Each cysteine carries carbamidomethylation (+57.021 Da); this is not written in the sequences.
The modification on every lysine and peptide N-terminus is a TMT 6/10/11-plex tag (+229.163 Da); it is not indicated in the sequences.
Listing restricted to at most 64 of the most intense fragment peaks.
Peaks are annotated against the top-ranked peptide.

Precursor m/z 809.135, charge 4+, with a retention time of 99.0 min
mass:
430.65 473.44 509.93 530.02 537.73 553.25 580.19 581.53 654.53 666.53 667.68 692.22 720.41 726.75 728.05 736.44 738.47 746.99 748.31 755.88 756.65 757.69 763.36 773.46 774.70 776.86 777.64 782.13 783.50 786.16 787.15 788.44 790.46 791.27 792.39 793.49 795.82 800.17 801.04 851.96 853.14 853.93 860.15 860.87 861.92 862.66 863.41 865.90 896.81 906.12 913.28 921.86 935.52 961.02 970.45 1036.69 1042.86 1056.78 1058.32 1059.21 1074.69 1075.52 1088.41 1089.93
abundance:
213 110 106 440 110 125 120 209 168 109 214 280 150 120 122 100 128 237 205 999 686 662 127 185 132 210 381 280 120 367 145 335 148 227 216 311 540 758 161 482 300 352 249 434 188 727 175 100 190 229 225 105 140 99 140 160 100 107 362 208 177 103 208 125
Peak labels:
b4 692.22
y6 763.36
b14-H2O²⁺ 851.96
y7 860.15
b14²⁺ 860.87
y15²⁺ 862.66
y16²⁺ 906.12
b6 935.52
y9 1058.32
y9 iso1 1059.21
b18²⁺ 1088.41
Peptide call: YSLVDQTSGDQSPLPPCTPTPPCAEMR
Assignment confidence: firm
Formula: C134[13C]4H218N35[15N]O47S3; Calculated monoisotopic mass: 3232.5042 Da; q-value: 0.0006; Taxon: Mus musculus; Measured neutral mass: 3232.511 Da; Residues the ladder does not order: Y1-V4, D5-Q6, T7-Q11, P13-L14, P15-T18, P19-T20, P22-R27

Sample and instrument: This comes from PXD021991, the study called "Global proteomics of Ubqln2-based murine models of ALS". The study covers Homo sapiens and Mus musculus. Conditions of this sample: material: hippocampus; tmt channels: Ubqln2 knockout and wild type littermates mixed; method: TMT10-plex SPS-MS3, Orbitrap Fusion; fraction: 2. Protease for the digest: trypsin. The technique used to fragment the peptides was CID. Fragment tolerance: 0.5 m/z.